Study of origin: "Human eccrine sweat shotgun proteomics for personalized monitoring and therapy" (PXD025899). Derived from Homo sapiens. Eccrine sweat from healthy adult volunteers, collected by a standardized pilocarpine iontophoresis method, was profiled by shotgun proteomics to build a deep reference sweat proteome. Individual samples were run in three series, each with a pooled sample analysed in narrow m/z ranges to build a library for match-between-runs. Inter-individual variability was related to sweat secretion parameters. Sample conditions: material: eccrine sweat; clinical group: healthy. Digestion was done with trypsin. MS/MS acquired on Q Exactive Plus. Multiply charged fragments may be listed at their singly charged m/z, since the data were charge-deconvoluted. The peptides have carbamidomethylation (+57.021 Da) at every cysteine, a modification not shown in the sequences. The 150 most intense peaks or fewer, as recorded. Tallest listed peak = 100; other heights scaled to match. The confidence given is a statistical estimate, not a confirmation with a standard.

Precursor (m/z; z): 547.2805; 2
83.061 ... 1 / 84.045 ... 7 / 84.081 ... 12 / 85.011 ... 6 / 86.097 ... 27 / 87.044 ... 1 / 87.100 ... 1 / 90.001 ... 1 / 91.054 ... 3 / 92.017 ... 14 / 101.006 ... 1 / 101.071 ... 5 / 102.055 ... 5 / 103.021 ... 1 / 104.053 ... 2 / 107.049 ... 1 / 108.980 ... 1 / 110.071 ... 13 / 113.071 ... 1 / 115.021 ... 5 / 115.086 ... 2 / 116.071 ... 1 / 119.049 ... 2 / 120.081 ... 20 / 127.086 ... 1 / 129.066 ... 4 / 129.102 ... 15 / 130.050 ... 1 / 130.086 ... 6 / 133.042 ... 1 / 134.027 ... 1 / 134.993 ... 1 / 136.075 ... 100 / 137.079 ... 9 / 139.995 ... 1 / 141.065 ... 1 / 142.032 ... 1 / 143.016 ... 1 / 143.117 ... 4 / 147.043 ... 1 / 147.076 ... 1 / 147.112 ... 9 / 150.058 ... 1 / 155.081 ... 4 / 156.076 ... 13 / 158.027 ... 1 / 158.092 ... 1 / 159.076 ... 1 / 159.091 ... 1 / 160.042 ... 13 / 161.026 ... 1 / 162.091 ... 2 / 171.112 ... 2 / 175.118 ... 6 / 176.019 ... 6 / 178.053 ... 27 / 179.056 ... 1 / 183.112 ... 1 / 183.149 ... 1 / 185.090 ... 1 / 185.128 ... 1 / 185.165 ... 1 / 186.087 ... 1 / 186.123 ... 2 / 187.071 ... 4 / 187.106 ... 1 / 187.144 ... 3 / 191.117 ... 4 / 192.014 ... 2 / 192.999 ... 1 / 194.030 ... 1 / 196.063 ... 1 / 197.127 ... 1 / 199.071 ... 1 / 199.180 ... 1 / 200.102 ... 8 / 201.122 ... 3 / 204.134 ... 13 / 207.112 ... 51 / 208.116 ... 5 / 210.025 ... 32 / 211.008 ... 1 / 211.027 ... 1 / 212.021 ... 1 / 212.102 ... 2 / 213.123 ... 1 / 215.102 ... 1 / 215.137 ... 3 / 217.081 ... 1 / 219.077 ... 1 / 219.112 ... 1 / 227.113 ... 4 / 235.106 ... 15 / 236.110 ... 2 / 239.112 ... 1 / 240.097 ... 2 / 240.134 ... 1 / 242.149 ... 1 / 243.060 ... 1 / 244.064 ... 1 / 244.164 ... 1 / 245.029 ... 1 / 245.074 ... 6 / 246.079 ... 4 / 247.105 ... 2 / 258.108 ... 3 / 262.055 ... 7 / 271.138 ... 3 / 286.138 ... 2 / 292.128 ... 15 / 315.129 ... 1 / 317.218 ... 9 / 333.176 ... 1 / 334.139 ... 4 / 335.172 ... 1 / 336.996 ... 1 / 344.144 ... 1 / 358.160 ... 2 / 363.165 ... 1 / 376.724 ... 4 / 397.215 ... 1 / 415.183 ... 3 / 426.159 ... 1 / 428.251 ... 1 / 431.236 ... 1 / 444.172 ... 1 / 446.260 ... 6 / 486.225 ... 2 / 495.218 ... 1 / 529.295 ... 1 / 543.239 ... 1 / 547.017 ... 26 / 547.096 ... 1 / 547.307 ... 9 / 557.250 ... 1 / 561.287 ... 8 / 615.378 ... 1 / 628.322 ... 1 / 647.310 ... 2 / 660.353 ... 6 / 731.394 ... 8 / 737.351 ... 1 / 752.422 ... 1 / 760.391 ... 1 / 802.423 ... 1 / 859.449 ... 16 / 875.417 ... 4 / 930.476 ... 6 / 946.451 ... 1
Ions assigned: 147.112 [y1 +K], 204.134 [y2 +G], 317.218 [y3 +L], 446.260 [y4 +E], 561.287 [y5 +D], 660.353 [y6 +V], 731.394 [y7 +A], 802.423 [y8 +A], 859.449 [y9 +G], 930.476 [y10 +A], 235.106 [b2 +YA], 292.128 [b3 +G], 363.165 [b4 +A], 129.102 [y1-H2O], 130.086 [y1-NH3], 186.123 [y2-H2O], 187.106 [y2-NH3], 428.251 [y4-H2O], 207.112 [a2], 335.172 [a4], 101.071 [int(AG-CO)], 129.066 [int(AG)], 143.117 [int(AV-CO)], 171.112 [int(AV)], 200.102 [int(AGA)], 215.102 [int(VD)], 217.081 [int(DE-CO)], 242.149 [int(AAV)], 245.074 [int(DE)], 271.138 [int(AGAA)], 286.138 [int(AVD)], 344.144 [int(VDE)], 358.160 [int(DEL)], 415.183 [int(AVDE)], 84.045 [imm(E-H2O)], 84.081 [imm(K-NH3)], 86.097 [imm(L/I)], 102.055 [imm(E)], 136.075 [imm(Y)], 87.100 [imm(L/I) isotope], 137.079 [imm(Y) isotope], 208.116 [a2 isotope], 236.110 [b2 isotope]
Proposed sequence: YAGAAVDELGK
Est. probability: 0.99
Other possibilities: nothing close
Modified residues: none
Molecular formula: C48H76N12O17
Monoisotopic mass: 1092.5451 Da
Error: +1.2 ppm
Share of listed intensity explained: 56%
Backbone bonds with an ion: 10 of 10
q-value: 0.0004
Measured neutral mass: 1092.546 Da
Termini: one end was not made by the enzyme